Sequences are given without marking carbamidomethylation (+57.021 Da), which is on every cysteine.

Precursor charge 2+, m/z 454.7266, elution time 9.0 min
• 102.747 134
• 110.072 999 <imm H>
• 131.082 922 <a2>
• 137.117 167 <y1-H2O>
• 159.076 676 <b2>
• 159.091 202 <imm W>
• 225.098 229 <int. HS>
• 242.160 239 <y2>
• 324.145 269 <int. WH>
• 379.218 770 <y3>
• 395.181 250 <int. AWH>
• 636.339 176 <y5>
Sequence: TGNAWHSK[Label:13C(6)15N(2)] (confidence 99%)
Mods: a heavy SILAC label on K8 | Elemental formula: C33[13C]6H57N11[15N]2O12 | Error: -0.6 ppm | Share of listed intensity explained: 97% | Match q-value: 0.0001 | From protein: Poly [ADP-ribose] polymerase 1 (PARP1, P09874) | Protein positions: 622-629 | Organism: Homo sapiens | Order not fixed by the main ion series: T1-G2, A4-W5, S7-K8

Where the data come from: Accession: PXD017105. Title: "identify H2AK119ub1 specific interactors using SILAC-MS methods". Species of origin: Homo sapiens. Sample conditions: strain: HEK293T; material: nuclear extract pull-down; extract: mononucleosome pull-down, in-gel digest; bait: H2AK119ub1 mononucleosome and unmodified H2A mononucleosome mixed. The proteins were cleaved with trypsin. The spectra come from Q Exactive, and fragmentation was by HCD.